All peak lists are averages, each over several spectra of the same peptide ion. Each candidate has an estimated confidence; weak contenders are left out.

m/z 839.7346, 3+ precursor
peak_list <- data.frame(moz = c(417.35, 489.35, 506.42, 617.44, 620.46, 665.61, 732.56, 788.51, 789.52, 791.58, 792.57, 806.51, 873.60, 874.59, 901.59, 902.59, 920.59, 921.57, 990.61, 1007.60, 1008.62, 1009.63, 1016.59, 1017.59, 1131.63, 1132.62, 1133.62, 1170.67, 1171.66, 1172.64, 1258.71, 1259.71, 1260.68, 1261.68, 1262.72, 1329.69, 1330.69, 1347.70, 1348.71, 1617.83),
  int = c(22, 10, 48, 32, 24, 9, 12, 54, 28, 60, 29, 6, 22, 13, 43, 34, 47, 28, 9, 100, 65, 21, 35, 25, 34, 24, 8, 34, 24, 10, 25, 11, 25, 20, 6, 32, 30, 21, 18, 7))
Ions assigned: 506.42: y4 | 791.58: y7 +DGL | 920.59: y8 +E | 1007.60: y9 +S | 1170.67: y10 +Y | 417.35: b3 +RFI | 617.44: b5 +AE | 788.51: b7 +NG | 901.59: b8 +I | 1016.59: b9 +D | 1131.63: b10 +D | 1260.68: b11 +E | 1347.70: b12 +S | 489.35: y4-NH3 | 990.61: y9-NH3 | 620.46: y11-H2O^2 | 1329.69: b12-H2O | 665.61: b12-H2O^2 | 873.60: a8 | 789.52: b7+i | 792.57: y7+i | 1008.62: y9+i | 1017.59: b9+i | 1132.62: b10+i | 1171.66: y10+i | 1261.68: b11+i | 1330.69: b12-H2O+i | 1348.71: b12+i
Peptide matches:
#1 RFIAENGIDDESYSEDGLALFR: 0.99
Mods: none
Chemical formula: C110H165N29O39
Order not shown by the fragments: R1-I3, A4-E5, N6-G7, D16-L18, A19-R22

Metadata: The biological material was derived from Zea mays. The fragments were produced by HCD. Expect fragment mass errors of up to 0.5 m/z.